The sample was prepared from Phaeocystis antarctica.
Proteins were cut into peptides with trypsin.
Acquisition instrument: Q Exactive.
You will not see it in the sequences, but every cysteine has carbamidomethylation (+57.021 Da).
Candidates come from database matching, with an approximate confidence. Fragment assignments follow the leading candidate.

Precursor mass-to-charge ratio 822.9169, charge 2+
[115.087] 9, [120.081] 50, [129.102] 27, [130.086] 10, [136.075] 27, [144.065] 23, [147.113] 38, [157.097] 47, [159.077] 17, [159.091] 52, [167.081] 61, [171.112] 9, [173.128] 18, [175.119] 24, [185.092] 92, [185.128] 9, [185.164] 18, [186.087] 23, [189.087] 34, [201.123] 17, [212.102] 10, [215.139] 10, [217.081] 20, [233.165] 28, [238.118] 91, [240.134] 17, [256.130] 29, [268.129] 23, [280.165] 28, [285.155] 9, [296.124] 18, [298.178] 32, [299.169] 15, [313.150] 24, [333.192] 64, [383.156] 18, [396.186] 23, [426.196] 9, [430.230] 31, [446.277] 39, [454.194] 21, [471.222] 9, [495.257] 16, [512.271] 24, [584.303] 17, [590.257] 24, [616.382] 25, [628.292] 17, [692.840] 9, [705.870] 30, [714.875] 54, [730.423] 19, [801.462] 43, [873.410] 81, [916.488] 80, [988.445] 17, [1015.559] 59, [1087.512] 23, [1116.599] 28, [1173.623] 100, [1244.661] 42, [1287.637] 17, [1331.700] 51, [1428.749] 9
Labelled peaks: y1 147.113; y2 333.192; y3 446.277; y5 616.382; y6 730.423; y7 801.462; y8 916.488; y9 1015.559; y10 1116.599; y11 1173.623; y12 1244.661; y13 1331.700; y14 1428.749; y14^2 714.875; b2 217.081; y1-H2O 129.102; y1-NH3 130.086; y14-H2O^2 705.870; b3-H2O 296.124; b4-H2O 383.156; b5-H2O 454.194; a2 189.087; internal-PS-CO 157.097; internal-SA 159.077; internal-PS-H2O 167.081; internal-GL 171.112; internal-TV-CO 173.128; internal-PS 185.092; internal-AN 186.087; internal-TV 201.123; internal-PSA-H2O 238.118; internal-PSA 256.130; internal-NGL 285.155; internal-PSAG 313.150; imm W 159.091
Best candidate: DTPSAGTVDANGLLWK
Probability: 0.99
Modified residues: none
Chemical formula: C72H113N19O25
Calculated mass: 1643.8155 Da
Precursor mass error: +2.3 ppm
Explained intensity: 67%
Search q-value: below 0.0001
Protein: AMP-dependent synthetase/ligase domain-containing protein (PANT1444_LOCUS4087, A0A7S0E8W3)
Position in protein: 18-33
Organism: Phaeocystis antarctica
Precursor neutral mass: 1643.819 Da
Order taken from the database: D1-T2, G12-L13